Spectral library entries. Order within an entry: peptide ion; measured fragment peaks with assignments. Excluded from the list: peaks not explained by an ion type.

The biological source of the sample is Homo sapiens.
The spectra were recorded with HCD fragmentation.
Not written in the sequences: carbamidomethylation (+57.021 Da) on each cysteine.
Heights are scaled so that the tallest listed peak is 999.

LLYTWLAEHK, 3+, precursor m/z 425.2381
<peaks>
110.072[336] imm. H
129.102[141] y1-H2O
130.087[92] y1-NH3
136.076[999] imm. Y
147.113[173] y1
159.092[560] imm. W
199.181[795] a2
227.176[206] b2
237.124[377] int YT-CO
249.099[68] int EH-H2O
249.160[325] int LY-CO
260.140[139] int TW-CO
265.119[182] int YT
266.162[275] y2-H2O
267.109[113] int EH
272.176[95] int WL-CO
277.155[141] int LY
284.172[527] y2
288.135[146] int TW
300.171[32] int WL
320.136[30] int AEH-H2O
338.147[155] int AEH
360.193[31] int LYT-H2O
378.201[43] int LYT
383.698[59] y6-NH3²⁺
392.212[59] y6²⁺
395.204[123] y3-H2O
401.219[60] int TWL
413.215[127] y3
433.187[107] int YTW-H2O
442.736[80] y7²⁺
451.198[31] int YTW
451.231[81] int LAEH
466.242[68] y4-H2O
484.252[639] y4
524.266[56] y8²⁺
579.326[58] y5-H2O
597.336[585] y5
765.405[52] y6-H2O
783.415[575] y6
866.455[31] y7-H2O
884.463[487] y7
1047.528[66] y8
</peaks>
Match confidence: very strong, 99%

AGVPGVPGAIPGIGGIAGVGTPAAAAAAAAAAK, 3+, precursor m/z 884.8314
<peaks>
226.119[232] int PGA
228.134[165] b3
240.135[112] int PAA
254.150[250] int GVP
325.187[125] b4
339.203[151] int PGAI
354.213[131] a5
382.208[322] b5
477.773[136] y12²⁺
481.276[664] b6
495.292[110] int PGIGGI
644.374[102] y8
715.410[130] y9
786.452[142] y10
819.474[283] b10
857.482[104] y11
908.506[226] y23-H2O²⁺
917.510[184] y23²⁺
954.539[999] y12
973.558[139] b12
1055.585[198] y13
1077.621[191] y27-H2O²⁺
1078.106[174] y27-NH3²⁺
1086.624[144] b13
1094.596[124] y14-H2O
1112.607[723] y14
1200.669[236] b15
1268.691[268] y16
1339.748[150] y17
</peaks>
Match confidence: very strong, 99%